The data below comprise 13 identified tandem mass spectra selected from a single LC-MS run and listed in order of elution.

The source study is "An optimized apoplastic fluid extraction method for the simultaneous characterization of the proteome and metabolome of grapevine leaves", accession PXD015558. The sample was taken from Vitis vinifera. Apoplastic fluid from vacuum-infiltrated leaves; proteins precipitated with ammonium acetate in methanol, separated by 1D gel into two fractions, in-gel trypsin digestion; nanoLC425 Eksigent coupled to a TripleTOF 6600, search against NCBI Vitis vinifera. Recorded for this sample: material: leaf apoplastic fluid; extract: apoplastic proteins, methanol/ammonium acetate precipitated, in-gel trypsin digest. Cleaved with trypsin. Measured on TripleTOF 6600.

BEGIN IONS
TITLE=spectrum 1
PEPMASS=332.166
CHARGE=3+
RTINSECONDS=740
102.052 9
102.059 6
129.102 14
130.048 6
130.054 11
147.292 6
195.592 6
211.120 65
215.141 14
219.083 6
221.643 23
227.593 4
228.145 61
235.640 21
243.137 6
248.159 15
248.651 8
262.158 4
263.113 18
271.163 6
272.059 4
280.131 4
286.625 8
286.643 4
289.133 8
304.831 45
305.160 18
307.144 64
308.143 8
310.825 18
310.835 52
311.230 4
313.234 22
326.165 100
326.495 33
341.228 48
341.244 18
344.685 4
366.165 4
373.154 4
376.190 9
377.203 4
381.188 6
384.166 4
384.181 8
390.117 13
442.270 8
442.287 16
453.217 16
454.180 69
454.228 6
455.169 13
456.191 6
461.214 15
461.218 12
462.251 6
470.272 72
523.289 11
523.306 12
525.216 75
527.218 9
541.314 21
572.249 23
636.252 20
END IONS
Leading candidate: ARLEAM(ox)C(cam)K
Confidence: confident
Theoretical neutral mass: 993.4736 Da
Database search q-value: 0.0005
Protein match: Peroxidase (GSVIVT00037159001_7, A0A438E0E6)
Species: Vitis vinifera
Peaks accounted for: [(326.165, "p-H2O+++"), (525.216, "y4"), (470.272, "b4"), (454.180, "y3"), (211.120, "b2-NH3"), (307.144, "y2"), (228.145, "b2"), (310.835, "p-CH4SO+++"), (341.228, "b3"), (326.495, "p-NH3+++"), (313.234, "a3"), (541.314, "b5"), (235.640, "b4++"), (636.252, "y5-H2O"), (263.113, "y4++"), (453.217, "y7-H2O++"), (461.214, "internal LEAM(ox)"), (215.141, "internal LE-CO"), (129.102, "y1-H2O"), (461.218, "y4-CH4SO"), (523.306, "b5-H2O"), (289.133, "y2-H2O"), (308.143, "y2 M+1"), (384.181, "y6++"), (195.592, "y3-CH4SO++"), (219.083, "y3-NH3++"), (243.137, "internal LE"), (271.163, "b5++"), (227.593, "y3++"), (262.158, "b5-H2O++")]

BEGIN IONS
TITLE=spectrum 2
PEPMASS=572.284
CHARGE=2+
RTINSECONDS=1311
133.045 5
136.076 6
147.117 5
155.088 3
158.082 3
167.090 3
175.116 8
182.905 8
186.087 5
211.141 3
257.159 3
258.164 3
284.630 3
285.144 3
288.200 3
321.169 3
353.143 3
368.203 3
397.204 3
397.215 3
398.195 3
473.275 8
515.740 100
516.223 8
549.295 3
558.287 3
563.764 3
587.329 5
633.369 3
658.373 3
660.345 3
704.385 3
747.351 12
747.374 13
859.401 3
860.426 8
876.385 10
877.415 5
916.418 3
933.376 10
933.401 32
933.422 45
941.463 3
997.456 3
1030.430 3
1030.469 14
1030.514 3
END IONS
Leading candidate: LPGEC(cam)NANIR
Confidence: confident
Theoretical neutral mass: 1142.5502 Da
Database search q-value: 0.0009
Peaks accounted for: [(515.740, "y9++"), (933.422, "y8"), (1030.469, "y9"), (747.351, "y6"), (876.385, "y7"), (175.116, "y1"), (473.275, "y4"), (186.087, "internal NA"), (587.329, "y5"), (211.141, "b2"), (288.200, "y2"), (397.204, "b4"), (563.764, "p-NH3++"), (916.418, "y8-NH3")]

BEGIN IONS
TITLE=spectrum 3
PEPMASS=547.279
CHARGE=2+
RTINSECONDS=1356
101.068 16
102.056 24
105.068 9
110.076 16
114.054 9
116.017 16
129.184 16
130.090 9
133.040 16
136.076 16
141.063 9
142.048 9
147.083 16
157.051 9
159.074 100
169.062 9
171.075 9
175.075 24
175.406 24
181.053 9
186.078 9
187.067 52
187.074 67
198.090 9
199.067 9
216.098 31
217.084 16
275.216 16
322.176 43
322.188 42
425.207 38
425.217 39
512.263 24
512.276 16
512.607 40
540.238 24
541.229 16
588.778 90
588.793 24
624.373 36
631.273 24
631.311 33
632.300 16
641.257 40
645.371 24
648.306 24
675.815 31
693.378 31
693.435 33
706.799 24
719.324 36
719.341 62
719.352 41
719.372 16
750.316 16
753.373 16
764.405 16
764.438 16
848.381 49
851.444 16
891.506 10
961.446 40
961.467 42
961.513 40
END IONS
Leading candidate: (ac)-AESASSPFKK
Confidence: fairly confident
Theoretical neutral mass: 1092.5451 Da
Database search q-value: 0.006
Peaks accounted for: [(693.378, "y6"), (102.056, "imm E"), (275.216, "y2"), (764.438, "y7"), (851.444, "y8"), (114.054, "b1"), (130.090, "y1-NH3")]

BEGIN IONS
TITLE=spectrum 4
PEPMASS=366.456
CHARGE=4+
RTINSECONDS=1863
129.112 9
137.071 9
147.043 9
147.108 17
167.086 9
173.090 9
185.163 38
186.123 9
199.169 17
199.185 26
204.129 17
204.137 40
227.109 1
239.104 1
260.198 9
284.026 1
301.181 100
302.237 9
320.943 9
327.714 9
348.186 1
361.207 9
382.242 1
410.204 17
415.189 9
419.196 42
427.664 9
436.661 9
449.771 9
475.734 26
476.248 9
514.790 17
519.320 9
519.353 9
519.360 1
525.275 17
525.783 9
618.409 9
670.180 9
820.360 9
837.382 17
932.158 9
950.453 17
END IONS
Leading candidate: EAHDRLDLVLPGK
Confidence: confident
Theoretical neutral mass: 1461.7940 Da
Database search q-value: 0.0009
Peaks accounted for: [(301.181, "y3"), (419.196, "b7++"), (204.137, "y2"), (475.734, "b8++"), (147.108, "y1"), (410.204, "b7-H2O++"), (525.275, "b9++"), (837.382, "b7"), (950.453, "b8"), (129.112, "imm R"), (173.090, "a2"), (186.123, "y2-H2O"), (525.783, "b9++ M+1"), (820.360, "b7-NH3")]

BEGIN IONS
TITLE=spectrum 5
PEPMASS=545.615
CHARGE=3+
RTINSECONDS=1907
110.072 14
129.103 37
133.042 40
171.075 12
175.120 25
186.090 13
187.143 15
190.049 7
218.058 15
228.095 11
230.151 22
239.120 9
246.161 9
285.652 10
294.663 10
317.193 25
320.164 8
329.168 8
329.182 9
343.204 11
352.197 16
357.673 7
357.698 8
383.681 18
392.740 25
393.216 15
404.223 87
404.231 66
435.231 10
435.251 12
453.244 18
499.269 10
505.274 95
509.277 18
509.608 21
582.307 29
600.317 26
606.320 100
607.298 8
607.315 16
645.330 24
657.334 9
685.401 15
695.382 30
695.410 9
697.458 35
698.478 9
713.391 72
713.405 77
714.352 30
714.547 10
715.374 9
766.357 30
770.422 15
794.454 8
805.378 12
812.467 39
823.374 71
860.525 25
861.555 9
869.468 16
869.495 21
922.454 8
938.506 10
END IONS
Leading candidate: TIHTFLVGC(cam)TTSAAR
Confidence: confident
Theoretical neutral mass: 1633.8246 Da
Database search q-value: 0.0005
Peaks accounted for: [(606.320, "y6"), (505.274, "y5"), (404.223, "y4"), (713.391, "b6"), (823.374, "y8"), (133.042, "imm C(cam)"), (812.467, "b7"), (695.382, "b6-H2O"), (766.357, "y7"), (582.307, "b5-H2O"), (600.317, "b5"), (317.193, "y3"), (175.120, "y1"), (869.495, "b8"), (509.277, "y10-H2O++"), (383.681, "y7++"), (453.244, "b4"), (607.315, "y6 M+1"), (352.197, "b3"), (187.143, "a2"), (218.058, "internal GC(cam)"), (685.401, "a6"), (110.072, "imm H"), (435.251, "b8++"), (805.378, "y8-H2O"), (435.231, "b4-H2O"), (499.269, "internal IHTF"), (294.663, "y6-H2O++"), (246.161, "y2"), (607.298, "b11-H2O++"), (794.454, "b7-H2O"), (922.454, "y9")]

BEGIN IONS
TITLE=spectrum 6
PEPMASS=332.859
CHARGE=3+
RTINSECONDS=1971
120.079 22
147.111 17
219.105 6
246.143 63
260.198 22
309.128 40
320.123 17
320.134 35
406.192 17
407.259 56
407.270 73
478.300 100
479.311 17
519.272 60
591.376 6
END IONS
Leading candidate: NHGPLAFLK
Confidence: confident
Theoretical neutral mass: 995.5553 Da
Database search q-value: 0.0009
Peaks accounted for: [(478.300, "y4"), (407.270, "y3"), (519.272, "b5"), (309.128, "b3"), (120.079, "imm F"), (260.198, "y2"), (147.111, "y1"), (406.192, "b4"), (479.311, "y4 M+1"), (591.376, "y5")]

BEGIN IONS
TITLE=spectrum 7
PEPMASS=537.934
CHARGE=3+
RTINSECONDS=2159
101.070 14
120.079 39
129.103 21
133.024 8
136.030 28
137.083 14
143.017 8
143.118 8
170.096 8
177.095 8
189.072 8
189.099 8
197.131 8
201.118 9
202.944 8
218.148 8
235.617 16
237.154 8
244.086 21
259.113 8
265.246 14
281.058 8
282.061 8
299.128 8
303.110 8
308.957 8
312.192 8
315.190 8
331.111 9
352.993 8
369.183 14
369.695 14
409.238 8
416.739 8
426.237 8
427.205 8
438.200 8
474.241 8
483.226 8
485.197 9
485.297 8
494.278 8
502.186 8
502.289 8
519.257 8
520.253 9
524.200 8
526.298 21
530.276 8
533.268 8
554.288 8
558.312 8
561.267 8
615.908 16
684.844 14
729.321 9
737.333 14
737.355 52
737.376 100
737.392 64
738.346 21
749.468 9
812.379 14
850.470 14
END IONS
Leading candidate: DQGSNLFIPNVHDR
Confidence: fairly confident
Theoretical neutral mass: 1610.7801 Da
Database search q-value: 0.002
Peaks accounted for: [(737.376, "y6"), (120.079, "imm F"), (244.086, "b2"), (101.070, "imm Q"), (369.183, "y6++"), (684.844, "y12++"), (850.470, "y7"), (416.739, "y7-H2O++"), (427.205, "y3"), (502.186, "b5")]

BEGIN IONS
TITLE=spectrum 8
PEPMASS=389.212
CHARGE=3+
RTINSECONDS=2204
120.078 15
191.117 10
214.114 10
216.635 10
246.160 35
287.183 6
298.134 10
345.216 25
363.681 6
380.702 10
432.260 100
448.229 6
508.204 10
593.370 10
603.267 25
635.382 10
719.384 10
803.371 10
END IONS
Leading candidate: AFIDSSISVAR
Confidence: fairly confident
Theoretical neutral mass: 1164.6139 Da
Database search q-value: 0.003
Peaks accounted for: [(432.260, "y4"), (246.160, "y2"), (345.216, "y3"), (603.267, "b6-H2O"), (120.078, "imm F"), (191.117, "a2"), (216.635, "y4++"), (719.384, "y7"), (803.371, "b8-H2O")]

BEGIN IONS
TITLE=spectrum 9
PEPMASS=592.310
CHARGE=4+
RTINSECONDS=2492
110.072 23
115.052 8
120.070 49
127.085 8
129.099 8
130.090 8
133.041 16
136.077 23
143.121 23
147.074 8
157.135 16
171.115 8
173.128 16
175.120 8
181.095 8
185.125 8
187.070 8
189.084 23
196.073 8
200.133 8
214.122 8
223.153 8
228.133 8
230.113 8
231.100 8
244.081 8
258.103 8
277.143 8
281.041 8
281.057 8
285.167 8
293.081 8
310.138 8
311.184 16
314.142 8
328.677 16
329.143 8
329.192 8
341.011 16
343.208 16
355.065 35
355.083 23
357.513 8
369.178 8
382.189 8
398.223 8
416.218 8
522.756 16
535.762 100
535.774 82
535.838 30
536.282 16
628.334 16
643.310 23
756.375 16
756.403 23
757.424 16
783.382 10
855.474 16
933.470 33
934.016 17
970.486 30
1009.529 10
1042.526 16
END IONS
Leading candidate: SIFHSALVDAAALPTTDGRNPGR
Confidence: fairly confident
Theoretical neutral mass: 2365.2139 Da
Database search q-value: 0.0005
Peaks accounted for: [(535.774, "y10++"), (970.486, "b9"), (110.072, "imm H"), (643.310, "b6"), (756.403, "b7"), (173.128, "a2"), (311.184, "y3-H2O"), (328.677, "y6++"), (536.282, "y10++ M+1"), (756.375, "y15++"), (855.474, "b8"), (175.120, "y1"), (258.103, "internal DAA"), (329.143, "internal DAAA"), (329.192, "y3"), (357.513, "y10+++"), (398.223, "internal IFH")]

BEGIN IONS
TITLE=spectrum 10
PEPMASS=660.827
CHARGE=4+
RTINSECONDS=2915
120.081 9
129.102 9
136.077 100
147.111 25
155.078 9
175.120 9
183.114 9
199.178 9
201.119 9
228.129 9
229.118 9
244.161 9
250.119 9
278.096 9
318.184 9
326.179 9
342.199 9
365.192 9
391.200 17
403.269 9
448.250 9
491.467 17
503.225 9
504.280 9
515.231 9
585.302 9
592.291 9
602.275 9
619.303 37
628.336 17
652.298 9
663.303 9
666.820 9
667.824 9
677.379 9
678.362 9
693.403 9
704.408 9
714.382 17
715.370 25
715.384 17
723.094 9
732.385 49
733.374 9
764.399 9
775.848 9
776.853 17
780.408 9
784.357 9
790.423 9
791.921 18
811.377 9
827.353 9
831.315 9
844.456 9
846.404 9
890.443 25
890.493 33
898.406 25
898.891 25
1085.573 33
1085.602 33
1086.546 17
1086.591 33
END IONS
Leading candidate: EVLYNIISGTSMSC(cam)PHASGAAAYIK
Confidence: fairly confident
Theoretical neutral mass: 2639.2724 Da
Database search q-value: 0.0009
Peaks accounted for: [(136.077, "imm Y"), (732.385, "b6"), (619.303, "b5"), (1085.573, "y11"), (1086.591, "y11 M+1"), (147.111, "y1"), (715.370, "b6-NH3"), (898.406, "y18++"), (391.200, "internal LYN"), (714.382, "b6-H2O"), (129.102, "y1-H2O"), (201.119, "a2"), (229.118, "b2"), (342.199, "b3"), (504.280, "internal LYNI"), (602.275, "b5-NH3"), (666.820, "y13++"), (693.403, "y7"), (775.848, "y15++"), (780.408, "y8"), (846.404, "y17-NH3++")]

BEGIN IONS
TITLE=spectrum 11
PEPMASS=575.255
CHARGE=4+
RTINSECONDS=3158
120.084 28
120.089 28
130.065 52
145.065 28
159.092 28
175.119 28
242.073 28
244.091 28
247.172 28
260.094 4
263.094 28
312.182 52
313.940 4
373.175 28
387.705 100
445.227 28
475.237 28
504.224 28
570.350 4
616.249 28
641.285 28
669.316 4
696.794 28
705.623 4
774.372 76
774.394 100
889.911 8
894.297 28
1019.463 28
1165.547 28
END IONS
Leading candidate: DGSIMEWAQDFEDPEVHHR
Confidence: fairly confident
Theoretical neutral mass: 2296.9807 Da
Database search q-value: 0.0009
Peaks accounted for: [(387.705, "y6++"), (774.394, "y6"), (312.182, "y2"), (120.084, "imm F"), (145.065, "a2"), (159.092, "imm W"), (175.119, "y1"), (242.073, "b3-H2O"), (244.091, "internal QD"), (373.175, "b4"), (445.227, "y7++"), (504.224, "b5"), (1165.547, "y9"), (260.094, "b3")]

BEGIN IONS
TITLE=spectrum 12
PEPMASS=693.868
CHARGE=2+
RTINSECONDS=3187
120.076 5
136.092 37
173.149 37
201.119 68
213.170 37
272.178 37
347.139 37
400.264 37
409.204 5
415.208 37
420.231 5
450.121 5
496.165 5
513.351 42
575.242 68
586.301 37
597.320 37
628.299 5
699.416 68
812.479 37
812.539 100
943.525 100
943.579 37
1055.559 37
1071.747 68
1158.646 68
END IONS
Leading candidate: DLSQMIADLKPR
Confidence: fairly confident
Theoretical neutral mass: 1385.7337 Da
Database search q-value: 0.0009
Peaks accounted for: [(943.525, "y8"), (201.119, "a2"), (575.242, "b5"), (699.416, "y6"), (1158.646, "y10"), (513.351, "y4"), (272.178, "y2"), (347.139, "internal SQM"), (400.264, "y3"), (812.479, "y7")]

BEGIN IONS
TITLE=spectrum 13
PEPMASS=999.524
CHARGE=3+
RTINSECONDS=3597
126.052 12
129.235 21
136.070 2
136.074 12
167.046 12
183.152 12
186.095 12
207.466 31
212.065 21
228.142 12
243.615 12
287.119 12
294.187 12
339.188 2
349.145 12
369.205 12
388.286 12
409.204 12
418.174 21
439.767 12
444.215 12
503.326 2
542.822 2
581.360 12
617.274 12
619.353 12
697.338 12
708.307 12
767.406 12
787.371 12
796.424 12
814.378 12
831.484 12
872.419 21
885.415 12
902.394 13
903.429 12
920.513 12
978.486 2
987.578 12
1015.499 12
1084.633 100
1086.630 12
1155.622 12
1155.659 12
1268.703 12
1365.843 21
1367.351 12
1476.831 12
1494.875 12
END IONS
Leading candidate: YANNPSLAAIELMNEPLAPGVTLNDLKK
Confidence: fairly confident
Theoretical neutral mass: 2995.5689 Da
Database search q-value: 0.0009
Peaks accounted for: [(1084.633, "y10"), (1365.843, "y13"), (136.074, "imm Y"), (349.145, "b3"), (369.205, "internal PSLA"), (388.286, "y3"), (796.424, "y15-NH3++"), (814.378, "b8-NH3"), (831.484, "y7"), (885.415, "b9-NH3"), (987.578, "y9"), (1015.499, "b10"), (1155.659, "y11"), (1268.703, "y12"), (1476.831, "y14-H2O"), (1494.875, "y14"), (503.326, "y4"), (542.822, "y10++")]